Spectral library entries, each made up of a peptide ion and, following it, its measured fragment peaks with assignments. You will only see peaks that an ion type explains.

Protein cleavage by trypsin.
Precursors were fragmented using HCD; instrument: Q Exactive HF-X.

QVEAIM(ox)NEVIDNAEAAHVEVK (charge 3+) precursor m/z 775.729
101.073:17 = a1
102.057:24 = imm. E
129.104:62 = y1-H2O
130.088:16 = y1-NH3
147.115:44 = y1
200.142:100 = a2
211.111:30 = b2-NH3
228.137:65 = b2
246.183:41 = y2
329.186:50 = a3
339.174:18 = b3-H2O
340.154:50 = b3-NH3
343.166:19 = NEV internal
357.177:14 = b3
375.226:18 = y3
391.136:26 = M(ox)NE internal
411.193:61 = b4-NH3
428.220:13 = b4
490.204:19 = M(ox)NEV internal
523.299:15 = b5-H2O
524.285:16 = b5-NH3
591.796:13 = y11++
611.360:31 = y5
648.344:25 = y12++
670.335:15 = b6-H2O
671.327:16 = b6-NH3
682.393:26 = y6
697.875:19 = y13++
753.434:53 = y7
770.061:25 = parent-NH3+++
819.424:15 = y15++
882.483:38 = y8
892.944:44 = y16++
913.428:24 = b8-H2O
949.488:23 = y17++
953.516:33 = y9
985.006:15 = y18++
1012.496:24 = b9-H2O
1049.527:19 = y19++
1067.562:32 = y10
1182.585:68 = y11
1295.669:56 = y12
1394.747:15 = y13
Match probability: 99%

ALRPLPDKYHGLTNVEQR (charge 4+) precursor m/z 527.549
102.057:8 = imm. E
110.073:13 = imm. H
136.078:100 = imm. Y
157.136:39 = a2
175.121:22 = y1
185.131:12 = b2
303.182:50 = y2
339.170:10 = VEQ-H2O internal
341.232:15 = b3
357.180:9 = VEQ internal
414.214:12 = y3-H2O
416.904:9 = b11+++
432.225:58 = y3
531.295:24 = y4
551.374:32 = b5
596.347:9 = b10++
624.855:24 = b11++
645.343:21 = y5
681.394:20 = b12++
746.384:12 = y6
770.395:8 = y13-NH3++
779.932:9 = b14-H2O++
788.943:32 = b14++
Match probability: 99%

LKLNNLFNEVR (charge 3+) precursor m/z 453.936
102.057:2 = imm. E
120.083:100 = imm. F
158.094:3 = y1-NH3
175.121:20 = y1
200.142:5 = LN-CO internal
228.137:6 = LN internal
229.096:3 = NN internal
233.168:11 = LF-CO internal
242.189:6 = b2
244.096:5 = NE internal
257.164:4 = y2-NH3
261.162:8 = LF internal
262.122:3 = FN internal
274.191:35 = y2
283.673:4 = b5-NH3++
292.187:3 = b5++
340.218:3 = b6-NH3++
342.181:8 = LNN internal
385.225:3 = y3-H2O
391.165:3 = FNE internal
403.236:17 = y3
452.291:3 = b4-NH3
469.319:3 = b4
470.277:2 = b8-H2O++
499.271:3 = y4-H2O
500.252:12 = y4-NH3
517.280:95 = y4
566.337:25 = b5-NH3
583.364:28 = b5
623.856:2 = y10++
647.321:8 = y5-NH3
664.350:81 = y5
668.452:2 = a6
679.426:8 = b6-NH3
696.451:13 = b6
777.436:3 = y6
Match probability: 99%